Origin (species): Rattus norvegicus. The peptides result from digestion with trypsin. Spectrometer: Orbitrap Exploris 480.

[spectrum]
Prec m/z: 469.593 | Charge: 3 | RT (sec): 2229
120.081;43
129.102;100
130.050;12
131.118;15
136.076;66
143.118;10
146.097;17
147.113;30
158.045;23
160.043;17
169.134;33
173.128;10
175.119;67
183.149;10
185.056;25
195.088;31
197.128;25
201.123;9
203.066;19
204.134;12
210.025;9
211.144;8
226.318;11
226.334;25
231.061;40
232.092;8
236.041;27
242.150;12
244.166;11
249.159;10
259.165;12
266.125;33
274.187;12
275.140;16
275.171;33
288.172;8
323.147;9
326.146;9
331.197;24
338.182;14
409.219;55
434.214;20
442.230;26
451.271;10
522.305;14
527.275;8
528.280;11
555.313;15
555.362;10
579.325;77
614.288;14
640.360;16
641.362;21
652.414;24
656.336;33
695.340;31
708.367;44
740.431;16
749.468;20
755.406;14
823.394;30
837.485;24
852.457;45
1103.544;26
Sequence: LPSGSLPVSTHPSK
Confidence: strong
Elemental formula: C62H103N17O20
Monoisotopic mass: 1405.7565 Da
Intensity explained: 20%
Backbone bonds with an ion: 7 of 13
Protein match: Protein piccolo (Pclo, Q9JKS6)
Organism: Rattus norvegicus
Measured neutral mass: 1405.757 Da
Annotated peaks: 147.113 y1+; 331.197 y3+; 656.336 y6+; 755.406 y7+; 852.457 y8+; 211.144 b2+; 442.230 b5+; 555.313 b6+; 129.102 y1-H2O+; 183.149 a2+
Likely co-fragmented peptide: KGGDGLKPPPIIGR (3+), giving 175.119 y1+; 528.280 b6+; 555.362 y5+; 652.414 y6+; 749.468 y7+